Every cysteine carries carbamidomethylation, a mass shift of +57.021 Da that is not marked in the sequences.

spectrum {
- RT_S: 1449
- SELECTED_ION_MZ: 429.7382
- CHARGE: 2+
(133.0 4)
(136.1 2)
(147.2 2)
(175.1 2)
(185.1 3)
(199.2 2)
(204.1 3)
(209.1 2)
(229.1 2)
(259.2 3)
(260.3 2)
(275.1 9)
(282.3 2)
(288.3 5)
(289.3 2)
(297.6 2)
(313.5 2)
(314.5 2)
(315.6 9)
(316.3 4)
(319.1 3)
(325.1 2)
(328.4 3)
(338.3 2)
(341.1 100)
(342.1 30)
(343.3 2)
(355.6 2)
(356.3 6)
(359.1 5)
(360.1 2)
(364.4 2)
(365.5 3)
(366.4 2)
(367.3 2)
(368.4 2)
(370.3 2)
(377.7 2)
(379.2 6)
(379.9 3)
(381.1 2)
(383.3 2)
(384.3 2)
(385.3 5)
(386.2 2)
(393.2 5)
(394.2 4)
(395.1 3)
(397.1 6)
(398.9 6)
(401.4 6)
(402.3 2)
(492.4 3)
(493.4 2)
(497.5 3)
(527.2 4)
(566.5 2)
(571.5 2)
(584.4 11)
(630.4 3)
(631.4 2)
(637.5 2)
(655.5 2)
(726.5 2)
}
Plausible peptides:
1. ILNENAGK (medium, 75%)
2. something unlisted (very low, 25%)
Measured neutral mass: 857.462 Da
Fragment ions: b3 341.1; b5 584.4; y3 275.1; y2 204.1; b2-H2O 209.1; a2 199.2; y1 147.2

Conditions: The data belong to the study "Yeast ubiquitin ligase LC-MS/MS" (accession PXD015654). Sample from Saccharomyces cerevisiae. Sample conditions: material: cells; medium: synthetic complete medium (SILAC light/heavy); time: early logarithmic phase. The proteins had been digested by trypsin. Instrument = LTQ Orbitrap Velos; fragmentation = CID. Fragment masses are of low resolution, good to about 0.5 m/z.